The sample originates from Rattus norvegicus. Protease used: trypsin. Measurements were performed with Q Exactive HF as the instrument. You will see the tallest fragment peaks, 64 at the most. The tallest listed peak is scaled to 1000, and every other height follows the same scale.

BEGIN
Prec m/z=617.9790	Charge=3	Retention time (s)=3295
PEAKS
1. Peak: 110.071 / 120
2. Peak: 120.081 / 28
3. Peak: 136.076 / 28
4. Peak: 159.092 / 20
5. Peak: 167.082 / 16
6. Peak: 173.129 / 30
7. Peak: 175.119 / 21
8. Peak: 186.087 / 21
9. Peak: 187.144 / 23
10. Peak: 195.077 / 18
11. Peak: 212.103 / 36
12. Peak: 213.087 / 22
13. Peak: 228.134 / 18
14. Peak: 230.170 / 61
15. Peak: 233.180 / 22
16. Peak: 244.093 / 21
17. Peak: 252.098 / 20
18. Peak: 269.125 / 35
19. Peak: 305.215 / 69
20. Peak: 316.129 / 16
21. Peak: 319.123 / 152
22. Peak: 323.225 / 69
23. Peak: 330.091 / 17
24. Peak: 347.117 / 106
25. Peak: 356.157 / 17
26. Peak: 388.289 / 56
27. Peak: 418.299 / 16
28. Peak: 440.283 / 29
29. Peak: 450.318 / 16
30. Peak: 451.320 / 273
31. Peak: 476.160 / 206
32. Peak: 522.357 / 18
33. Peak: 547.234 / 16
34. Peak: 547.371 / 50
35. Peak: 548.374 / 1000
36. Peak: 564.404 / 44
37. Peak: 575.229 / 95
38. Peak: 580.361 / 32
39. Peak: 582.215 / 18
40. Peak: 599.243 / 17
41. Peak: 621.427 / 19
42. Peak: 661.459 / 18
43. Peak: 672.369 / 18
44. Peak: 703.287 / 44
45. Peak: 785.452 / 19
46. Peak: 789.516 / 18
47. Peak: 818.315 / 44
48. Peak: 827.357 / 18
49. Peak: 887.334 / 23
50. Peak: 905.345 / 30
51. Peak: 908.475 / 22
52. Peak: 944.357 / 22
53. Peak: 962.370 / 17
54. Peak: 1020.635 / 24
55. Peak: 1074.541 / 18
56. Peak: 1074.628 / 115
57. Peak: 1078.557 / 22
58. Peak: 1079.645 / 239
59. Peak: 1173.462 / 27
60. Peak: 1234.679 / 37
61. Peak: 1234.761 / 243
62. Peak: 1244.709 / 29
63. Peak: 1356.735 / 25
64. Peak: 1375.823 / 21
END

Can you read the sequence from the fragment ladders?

Precursor (3+) at m/z 617.9790: neutral mass 1850.915 Da.

y ladder as read from the C-terminus, with water plus a proton (19.018) as the base:
y1 451.320: +432.302 = K(+304.21)
y2 548.374: +97.054 = P
y3 661.459: +113.085 = L/I
Whole peptide (MH+) minus the last y ion: 1190.46 = an unassigned stretch

b fragments, read from the N-terminus, starting with one proton (1.007):
b2 347.117: +346.110 = a gap that may be C(+57.02) + W (this step gives no order)
b3 476.160: +129.043 = E
b4 575.229: +99.069 = V
b5 703.287: +128.058 = Q
b6 818.315: +115.028 = D
b7 905.345: +87.030 = S
b8 962.370: +57.025 = G

From b 962.370, y 661.459 and the neutral mass: 229.10 = a gap that may be Q + T (this step gives no order)

These singly charged ions give only part of the sequence: {346.110}EVQDSG{229.10}LPK[TMTpro]. Each L may be isoleucine.

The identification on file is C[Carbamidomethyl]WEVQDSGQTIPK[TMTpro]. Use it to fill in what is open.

- C[Carbamidomethyl]W: calculated 346.110, observed 346.110
- QT: calculated 229.106, observed 229.10
The peptide's calculated mass is 1850.916 Da.

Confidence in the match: 99%
Ion assignments: 159.092 = immonium W, 186.087 = internal GQ, 228.134 = internal VQ, 244.093 = internal QD, 305.215 = tag ion, 316.129 = internal WE, 319.123 = a2, 347.117 = b2, 451.320 = y1, 476.160 = b3, 547.234 = a4, 548.374 = y2, 575.229 = b4, 661.459 = y3, 703.287 = b5, 818.315 = b6, 887.334 = b7-H2O, 905.345 = b7, 944.357 = b8-H2O, 962.370 = b8, 1173.462 = b10-H2O